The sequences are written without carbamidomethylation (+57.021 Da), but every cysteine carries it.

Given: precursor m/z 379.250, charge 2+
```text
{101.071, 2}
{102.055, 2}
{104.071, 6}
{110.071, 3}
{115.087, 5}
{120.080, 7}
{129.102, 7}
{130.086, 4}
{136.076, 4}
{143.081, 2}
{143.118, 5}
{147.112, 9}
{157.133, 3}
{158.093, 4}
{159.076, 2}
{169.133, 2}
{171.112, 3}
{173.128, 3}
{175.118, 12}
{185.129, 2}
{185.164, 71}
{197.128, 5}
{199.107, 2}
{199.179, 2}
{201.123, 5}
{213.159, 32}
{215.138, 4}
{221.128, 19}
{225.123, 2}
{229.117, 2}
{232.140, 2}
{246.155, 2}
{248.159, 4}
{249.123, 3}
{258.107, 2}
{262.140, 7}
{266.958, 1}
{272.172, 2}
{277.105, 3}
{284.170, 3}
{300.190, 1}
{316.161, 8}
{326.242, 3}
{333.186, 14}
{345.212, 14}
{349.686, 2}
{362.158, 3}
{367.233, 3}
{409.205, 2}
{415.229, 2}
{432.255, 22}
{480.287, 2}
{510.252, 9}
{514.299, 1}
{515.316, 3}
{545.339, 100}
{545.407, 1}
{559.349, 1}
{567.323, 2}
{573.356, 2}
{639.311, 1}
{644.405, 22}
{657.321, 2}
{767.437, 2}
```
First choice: IVLVSAR (99%)
Modifications: none; Molecular formula: C34H64N10O9; Share of listed intensity explained: 62%; Backbone bonds with an ion: 6 of 6; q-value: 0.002
Labelled peaks:
158.093,y1-17
159.076,internal-SA
175.118,y1
185.164,a2
213.159,b2
246.155,y2
300.190,internal-LVS
316.161,y3-17
326.242,b3
333.186,y3
415.229,y4-17
432.255,y4
545.339,y5
644.405,y6

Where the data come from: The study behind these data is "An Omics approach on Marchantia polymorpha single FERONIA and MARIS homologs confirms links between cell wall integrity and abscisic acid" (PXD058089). Organism of origin: Marchantia polymorpha. Sample conditions: run type: fraction series; material: thallus with rhizoids; pooled conditions: Tak-1, Tak-2, Mpfer-1, Mpmri-1; extract: strong cation exchange fractionation; fraction: SCX fraction 6. Protease: trypsin. The mass spectrometer used was Q Exactive Plus, with HCD as the fragmentation method.